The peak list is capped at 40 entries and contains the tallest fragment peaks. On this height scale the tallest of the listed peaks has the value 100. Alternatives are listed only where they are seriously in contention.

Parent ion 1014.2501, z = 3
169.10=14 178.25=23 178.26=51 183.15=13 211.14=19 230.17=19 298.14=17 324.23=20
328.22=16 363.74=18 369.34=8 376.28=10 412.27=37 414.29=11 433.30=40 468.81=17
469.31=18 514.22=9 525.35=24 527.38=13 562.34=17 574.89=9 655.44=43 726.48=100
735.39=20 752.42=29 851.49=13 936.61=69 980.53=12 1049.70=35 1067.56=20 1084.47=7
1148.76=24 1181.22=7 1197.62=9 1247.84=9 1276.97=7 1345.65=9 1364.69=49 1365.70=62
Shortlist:
1. [+229.1629]-ALLQAPLIVVLC[+57.0215]GVPAESEVW[+3.9949]EGK[+229.1629] [0.90]
PTMs: a TMT 6/10/11-plex tag on the N-terminus, carbamidomethylation on C12, oxidation to kynurenine on W21 and a TMT 6/10/11-plex tag on K24; Theoretical neutral mass: 3039.7084 Da; Backbone bonds with an ion: 16 of 23; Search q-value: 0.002; Protein: Nitroreductase (Dhaf_0372, B8G1R6); Residues: 72-95; Measured neutral mass: 3039.728 Da; Order taken from the database: A1-L2, P6-L7, L11-V14, P15-E17
Ion assignments:
int(AP) 169.10
int(PL-CO) 183.15
int(PL) 211.14
tag ion 230.17
int(PAE) 298.14
int(PLI) 324.23
y1 376.28
b2 414.29
y2 433.30
int(PAESE) 514.22
b3 527.38
y3 562.34
b4 655.44
b5 726.48
y4-NH3 735.39
y4 752.42
y5 851.49
b7 936.61
y6 980.53
b8 1049.70
y7 1067.56
b9 1148.76
b10 1247.84
y10 1364.69
y10 M+1 1365.70

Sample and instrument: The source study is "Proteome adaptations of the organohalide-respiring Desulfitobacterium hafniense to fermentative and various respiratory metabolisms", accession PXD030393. Origin (species): Desulfitobacterium hafniense DCB-2. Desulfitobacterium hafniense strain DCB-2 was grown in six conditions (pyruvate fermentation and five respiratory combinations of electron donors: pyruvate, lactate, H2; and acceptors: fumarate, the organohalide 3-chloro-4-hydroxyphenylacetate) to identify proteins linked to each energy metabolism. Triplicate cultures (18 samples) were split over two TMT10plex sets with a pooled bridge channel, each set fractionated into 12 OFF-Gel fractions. Experimental condition: strain: DCB-2; material: cells; extract: OFF-Gel peptide fraction; fraction: 02. The protease here was trypsin. Fragment spectra were generated by HCD and measured on Orbitrap Fusion Lumos.